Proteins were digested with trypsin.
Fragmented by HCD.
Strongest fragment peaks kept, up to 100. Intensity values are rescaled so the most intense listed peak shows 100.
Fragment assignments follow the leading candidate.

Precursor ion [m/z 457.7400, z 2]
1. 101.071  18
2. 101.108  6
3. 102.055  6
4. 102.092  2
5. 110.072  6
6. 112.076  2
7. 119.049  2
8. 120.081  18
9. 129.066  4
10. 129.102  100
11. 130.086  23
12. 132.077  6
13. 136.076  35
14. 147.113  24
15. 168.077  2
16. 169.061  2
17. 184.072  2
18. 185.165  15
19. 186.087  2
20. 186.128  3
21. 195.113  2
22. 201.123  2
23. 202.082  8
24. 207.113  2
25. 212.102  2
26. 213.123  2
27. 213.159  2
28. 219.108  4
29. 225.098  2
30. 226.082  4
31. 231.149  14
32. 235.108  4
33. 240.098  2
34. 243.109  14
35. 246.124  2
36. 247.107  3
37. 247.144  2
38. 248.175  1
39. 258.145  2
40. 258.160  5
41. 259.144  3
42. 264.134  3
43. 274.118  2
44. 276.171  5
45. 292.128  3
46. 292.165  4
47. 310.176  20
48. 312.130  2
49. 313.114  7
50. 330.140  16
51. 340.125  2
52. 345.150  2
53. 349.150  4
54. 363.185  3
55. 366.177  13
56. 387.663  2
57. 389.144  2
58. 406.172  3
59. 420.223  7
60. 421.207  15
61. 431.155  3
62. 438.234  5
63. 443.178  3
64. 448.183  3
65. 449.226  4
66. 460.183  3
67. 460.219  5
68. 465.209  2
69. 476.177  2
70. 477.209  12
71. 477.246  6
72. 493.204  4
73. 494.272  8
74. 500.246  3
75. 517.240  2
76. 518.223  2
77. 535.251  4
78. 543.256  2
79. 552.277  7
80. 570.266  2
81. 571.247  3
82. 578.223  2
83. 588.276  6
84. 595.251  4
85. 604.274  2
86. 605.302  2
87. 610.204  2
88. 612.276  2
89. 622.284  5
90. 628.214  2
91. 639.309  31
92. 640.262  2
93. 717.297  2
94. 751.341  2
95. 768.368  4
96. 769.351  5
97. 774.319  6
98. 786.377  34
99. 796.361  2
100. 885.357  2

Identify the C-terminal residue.
K (lysine).

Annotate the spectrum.
| m/z | ion |
|---|---|
| 147.113 | y1+ +K |
| 310.176 | y2+ +Y |
| 438.234 | y3+ +Q |
| 552.277 | y4+ +N |
| 639.309 | y5+ +S |
| 786.377 | y6+ +F |
| 276.171 | b2+ +KF |
| 477.246 | b4+ +SN |
| 605.302 | b5+ +Q |
| 768.368 | b6+ +Y |
| 129.102 | y1-H2O+ |
| 130.086 | y1-NH3+ |
| 292.165 | y2-H2O+ |
| 420.223 | y3-H2O+ |
| 421.207 | y3-NH3+ |
| 535.251 | y4-NH3+ |
| 622.284 | y5-NH3+ |
| 769.351 | y6-NH3+ |
| 258.160 | b2-H2O+ |
| 259.144 | b2-NH3+ |
| 460.219 | b4-NH3+ |
| 588.276 | b5-NH3+ |
| 751.341 | b6-NH3+ |
| 101.108 | a1+ |
| 248.175 | a2+ |
| 449.226 | precursor-NH3++ |
| 184.072 | SN-H2O internal |
| 202.082 | SN internal |
| 207.113 | FS-CO internal |
| 235.108 | FS internal |
| 243.109 | NQ internal |
| 264.134 | QY-CO internal |
| 292.128 | QY internal |
| 312.130 | SNQ-H2O internal |
| 330.140 | SNQ internal |
| 349.150 | FSN internal |
| 406.172 | NQY internal |
| 477.209 | FSNQ internal |
| 493.204 | SNQY internal |
| 101.071 | immonium Q |
| 120.081 | immonium F |
| 136.076 | immonium Y |

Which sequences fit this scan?
KFSNQYK
Probability: 99%
Alternatives: none